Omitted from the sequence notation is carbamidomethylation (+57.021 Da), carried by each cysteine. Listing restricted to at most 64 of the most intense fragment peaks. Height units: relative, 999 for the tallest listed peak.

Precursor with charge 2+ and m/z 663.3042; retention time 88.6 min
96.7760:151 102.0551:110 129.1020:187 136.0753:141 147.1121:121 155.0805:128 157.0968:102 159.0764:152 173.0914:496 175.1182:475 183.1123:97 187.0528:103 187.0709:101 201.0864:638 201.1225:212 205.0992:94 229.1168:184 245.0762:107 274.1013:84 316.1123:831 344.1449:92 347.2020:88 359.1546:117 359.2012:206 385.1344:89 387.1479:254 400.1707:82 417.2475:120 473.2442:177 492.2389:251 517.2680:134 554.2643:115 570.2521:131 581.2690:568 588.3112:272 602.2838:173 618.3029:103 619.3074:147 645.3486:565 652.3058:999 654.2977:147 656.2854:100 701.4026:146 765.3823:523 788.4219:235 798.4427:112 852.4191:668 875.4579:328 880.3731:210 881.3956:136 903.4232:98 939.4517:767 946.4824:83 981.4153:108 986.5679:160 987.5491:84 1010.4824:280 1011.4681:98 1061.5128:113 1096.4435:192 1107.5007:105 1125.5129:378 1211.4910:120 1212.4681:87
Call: AEDASSLASM[Oxidation]TAR
Confidence in the match: 0.99
Alternatives: none close
Modified residues: oxidation on M10
Chemical formula: C51H88N16O23S
Mass error: +0.7 ppm
Explained intensity: 65%
Residues the ladder does not order: A1-E2, S9-M10, T11-A12
Assigned peaks:
96.7760 151 ?
102.0551 110 immonium E
129.1020 187 ?
136.0753 141 ?
147.1121 121 ?
155.0805 128 ?
157.0968 102 ?
159.0764 152 int(AS)
173.0914 496 a2
175.1182 475 y1
183.1123 97 int(SL-H2O)
187.0528 103 ?
187.0709 101 int(DA)
201.0864 638 b2
201.1225 212 int(SL)
205.0992 94 ?
229.1168 184 ?
245.0762 107 int(ED)
274.1013 84 int(DAS)
316.1123 831 b3
344.1449 92 ?
347.2020 88 y3
359.1546 117 a4
359.2012 206 ?
385.1344 89 ?
387.1479 254 b4
400.1707 82 ?
417.2475 120 ?
473.2442 177 ?
492.2389 251 ?
517.2680 134 y5-CH4SO
554.2643 115 ?
570.2521 131 ?
581.2690 568 y5
588.3112 272 y6-CH4SO
602.2838 173 ?
618.3029 103 ?
619.3074 147 ?
645.3486 565 ?
652.3058 999 y6
654.2977 147 parent-H2O++
656.2854 100 b7-H2O
701.4026 146 ?
765.3823 523 y7
788.4219 235 y8-CH4SO
798.4427 112 ?
852.4191 668 y8
875.4579 328 y9-CH4SO
880.3731 210 ?
881.3956 136 ?
903.4232 98 ?
939.4517 767 y9
946.4824 83 ?
981.4153 108 ?
986.5679 160 ?
987.5491 84 ?
1010.4824 280 y10
1011.4681 98 ?
1061.5128 113 y11-CH4SO
1096.4435 192 ?
1107.5007 105 y11-H2O
1125.5129 378 y11
1211.4910 120 ?
1212.4681 87 ?

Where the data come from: Conditions of this sample: organism: Synechococcus; treatment: cyanophage infection. For digestion, trypsin was used. Mass spectrometer Q Exactive, fragmentation HCD.